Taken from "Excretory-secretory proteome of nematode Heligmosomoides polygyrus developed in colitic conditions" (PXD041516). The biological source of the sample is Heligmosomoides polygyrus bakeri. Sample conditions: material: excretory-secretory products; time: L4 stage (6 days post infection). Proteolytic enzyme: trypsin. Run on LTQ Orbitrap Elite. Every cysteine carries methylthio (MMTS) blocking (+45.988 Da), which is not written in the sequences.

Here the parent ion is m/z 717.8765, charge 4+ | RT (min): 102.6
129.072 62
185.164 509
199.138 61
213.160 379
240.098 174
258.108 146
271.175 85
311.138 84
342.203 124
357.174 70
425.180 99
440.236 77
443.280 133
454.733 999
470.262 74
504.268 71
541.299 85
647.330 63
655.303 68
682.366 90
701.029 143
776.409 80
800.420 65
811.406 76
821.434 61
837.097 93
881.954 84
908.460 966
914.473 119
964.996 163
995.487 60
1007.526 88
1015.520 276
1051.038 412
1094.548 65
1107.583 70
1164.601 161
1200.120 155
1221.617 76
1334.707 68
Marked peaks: 440.236: y3 +HQR, 682.366: y5 +EI, 811.406: y6 +E, 908.460: y7 +P, 454.733: y7^2+, 1007.526: y8 +V, 504.268: y8^2+, 1221.617: y10 +DV, 1334.707: y11 +L, 821.434: y14^2+ +GHI, 914.473: y16^2+ +GE, 964.996: y17^2+ +T, 1015.520: y18^2+ +T, 1051.038: y19^2+ +A, 701.029: y19^3+, 1107.583: y20^2+ +I, 1164.601: y22^2+ +GG, 1200.120: y23^2+ +A, 800.420: y23^3+, 213.160: b2 +IV, 342.203: b3 +E, 470.262: b4 +Q, 541.299: b5 +A, 881.954: b18^2+, 185.164: a2, 240.098: internal EQ-H2O, 258.108: internal EQ
Putative peptide: IVEQAGGIATTGEGHILDVVPEEIHQR (confidence 0.99)
Formula: C124H202N36O42; Bonds covered: 18 of 26; From protein: fructose-bisphosphatase (HPBE_LOCUS16300, A0A3P8BJH0); Residues: 206-232; Measured neutral mass: 2867.477 Da; Stretches of unproven order: I1-V2, G12-E13, G14-I16, E23-I24, H25-R27